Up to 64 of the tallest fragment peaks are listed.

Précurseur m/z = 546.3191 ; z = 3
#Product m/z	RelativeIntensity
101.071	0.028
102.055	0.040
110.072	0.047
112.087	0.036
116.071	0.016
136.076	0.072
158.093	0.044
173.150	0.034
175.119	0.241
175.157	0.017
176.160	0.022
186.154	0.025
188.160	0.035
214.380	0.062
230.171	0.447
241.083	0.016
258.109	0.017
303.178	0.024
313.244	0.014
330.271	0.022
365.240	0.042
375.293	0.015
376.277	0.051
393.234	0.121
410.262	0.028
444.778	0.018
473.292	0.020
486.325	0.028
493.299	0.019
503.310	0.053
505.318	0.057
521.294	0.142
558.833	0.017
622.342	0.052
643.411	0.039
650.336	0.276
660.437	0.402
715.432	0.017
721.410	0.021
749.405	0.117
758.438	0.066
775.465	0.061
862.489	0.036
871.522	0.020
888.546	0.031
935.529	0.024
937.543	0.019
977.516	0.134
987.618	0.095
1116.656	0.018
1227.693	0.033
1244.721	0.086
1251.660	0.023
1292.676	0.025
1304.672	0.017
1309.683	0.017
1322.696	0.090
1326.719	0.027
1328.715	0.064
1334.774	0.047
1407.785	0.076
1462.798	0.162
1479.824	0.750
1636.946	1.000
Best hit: [TMT6plex]-YQEVLDK[TMT6plex]QR
Conf.: almost certain
Formula: C67[13C]8H123N17[15N]2O21
Error: +0.3 ppm
Explained intensity: 67%
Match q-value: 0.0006
Taxon: Homo sapiens
Residues the ladder does not order: none
What each peak is: 101.071 [imm Q], 102.055 [imm E], 112.087 [imm R-NH3], 136.076 [imm Y], 158.093 [y1-NH3], 175.119 [y1], 230.171 [intact tag], 303.178 [y2], 365.240 [a1], 393.234 [b1], 444.778 [y5 2+], 493.299 [a2], 521.294 [b2], 558.833 [y7 2+], 622.342 [a3], 643.411 [y3-NH3], 650.336 [b3], 660.437 [y3], 721.410 [a4], 749.405 [b4], 758.438 [y4-NH3], 775.465 [y4], 862.489 [b5], 871.522 [y5-NH3], 888.546 [y5], 977.516 [b6], 987.618 [y6], 1116.656 [y7], 1227.693 [y8-NH3], 1244.721 [y8], 1334.774 [b7], 1636.946 [precursor]

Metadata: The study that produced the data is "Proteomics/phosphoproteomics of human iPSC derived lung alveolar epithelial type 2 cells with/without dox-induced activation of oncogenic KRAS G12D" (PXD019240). Organism of origin: Homo sapiens. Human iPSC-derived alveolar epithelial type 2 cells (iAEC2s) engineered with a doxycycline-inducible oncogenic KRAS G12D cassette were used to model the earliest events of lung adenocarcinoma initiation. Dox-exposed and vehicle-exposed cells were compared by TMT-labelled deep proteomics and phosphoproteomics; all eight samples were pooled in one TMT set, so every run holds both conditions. Sample conditions: strain: iPSC line with NKX2-1 GFP and SFTPC tdTomato reporters; material: iPSC-derived alveolar epithelial type 2 cells; genotype: doxycycline-inducible KRAS G12D in AAVS1; extract: whole proteome; tmt mix: doxycycline vs vehicle. Enzyme: trypsin. MS/MS acquired on Q Exactive HF-X. Fragments with a clear isotope pattern were recalculated as singly charged ions.